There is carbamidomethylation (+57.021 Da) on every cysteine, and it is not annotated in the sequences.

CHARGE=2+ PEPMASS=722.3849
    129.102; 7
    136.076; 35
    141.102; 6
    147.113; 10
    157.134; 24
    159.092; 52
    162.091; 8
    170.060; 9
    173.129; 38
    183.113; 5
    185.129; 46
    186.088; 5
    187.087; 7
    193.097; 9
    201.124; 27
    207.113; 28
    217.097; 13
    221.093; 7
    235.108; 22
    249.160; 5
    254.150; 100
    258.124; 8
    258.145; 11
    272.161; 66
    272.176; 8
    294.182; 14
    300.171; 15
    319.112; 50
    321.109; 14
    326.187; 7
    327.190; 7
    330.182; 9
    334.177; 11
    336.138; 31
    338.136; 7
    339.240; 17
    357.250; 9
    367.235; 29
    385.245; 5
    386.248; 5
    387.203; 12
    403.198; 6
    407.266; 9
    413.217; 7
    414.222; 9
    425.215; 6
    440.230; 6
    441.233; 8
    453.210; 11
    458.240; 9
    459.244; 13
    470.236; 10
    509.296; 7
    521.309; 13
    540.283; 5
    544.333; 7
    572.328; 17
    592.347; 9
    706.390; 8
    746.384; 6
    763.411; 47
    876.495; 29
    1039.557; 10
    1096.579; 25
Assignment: FSLGYLGNANLFK
How sure: 0.99
Could also be: none
Modified residues: none
Chemical formula: C69H102N16O18
Theoretical neutral mass: 1442.7558 Da
Precursor error: -0.4 ppm
Intensity explained: 31%
Bond coverage: 11 of 12
Residues whose order the peaks leave open: F1-S2
Peak labels: 763.41 -> y7, 136.08 -> immonium Y, 876.50 -> y8, 207.11 -> a2, 1096.58 -> y10, 235.11 -> b2, 294.18 -> y2, 217.10 -> b2-18, 521.31 -> y4, 387.20 -> b4-18, 258.15 -> internal SLG, 334.18 -> internal LGY, 147.11 -> y1, 1039.56 -> y9, 592.35 -> y5, 407.27 -> y3, 330.18 -> b3-18, 706.39 -> y6, 413.22 -> internal NANL, 129.10 -> y1-18, 746.38 -> y7-17, 540.28 -> y10-17^2

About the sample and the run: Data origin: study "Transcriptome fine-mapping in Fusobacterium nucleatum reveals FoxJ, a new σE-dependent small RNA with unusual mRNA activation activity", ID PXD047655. The biological source of the sample is Fusobacterium nucleatum subsp. nucleatum ATCC 23726. Proteolytic enzyme: trypsin. Acquisition: HCD on Orbitrap Fusion.